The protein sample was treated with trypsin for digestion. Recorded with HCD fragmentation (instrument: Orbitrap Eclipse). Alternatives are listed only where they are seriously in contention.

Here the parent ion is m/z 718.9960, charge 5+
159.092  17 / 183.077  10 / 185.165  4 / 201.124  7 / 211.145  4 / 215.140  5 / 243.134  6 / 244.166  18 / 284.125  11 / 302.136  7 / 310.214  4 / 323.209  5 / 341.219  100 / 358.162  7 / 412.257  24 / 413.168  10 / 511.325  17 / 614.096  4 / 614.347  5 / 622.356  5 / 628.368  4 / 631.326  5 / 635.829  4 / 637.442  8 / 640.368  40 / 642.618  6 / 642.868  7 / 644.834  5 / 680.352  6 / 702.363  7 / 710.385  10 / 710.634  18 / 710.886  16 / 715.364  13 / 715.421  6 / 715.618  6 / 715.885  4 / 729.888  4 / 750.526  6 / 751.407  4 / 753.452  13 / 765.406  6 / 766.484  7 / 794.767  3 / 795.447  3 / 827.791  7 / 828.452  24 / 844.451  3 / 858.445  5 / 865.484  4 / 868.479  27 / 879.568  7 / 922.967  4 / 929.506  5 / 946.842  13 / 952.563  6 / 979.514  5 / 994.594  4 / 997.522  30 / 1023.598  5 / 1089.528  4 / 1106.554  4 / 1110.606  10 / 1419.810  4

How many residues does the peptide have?
The peptide has 33 residues.

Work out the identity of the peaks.
immonium W 159.092
b2-H2O 183.077
internal PL 211.145
internal IT 215.140
internal IE 243.134
y2 244.166
b3-H2O 284.125
b3 302.136
internal PLV 310.214
y3-H2O 323.209
y3 341.219
internal IED 358.162
y4 412.257
b4-H2O 413.168
y5 511.325
y6-H2O 622.356
b12-H2O^2+ 635.829
y6 640.368
b12^2+ 644.834
b13^2+ 680.352
b7 715.364
b14^2+ 729.888
y7 753.452
b15^2+ 765.406
b22^3+ 794.767
b23^3+ 827.791
b8 828.452
b16^2+ 858.445
b24^3+ 865.484
y8 868.479
b17^2+ 922.967
b26^3+ 946.842
y9-H2O 979.514
y9 997.522
b10 1089.528
y10 1110.606
y13 1419.810

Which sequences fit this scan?
(+42.01)-SATEGKVITC(+57.02)KAAVAWEAKKPLVIEDIEVAPPK 99%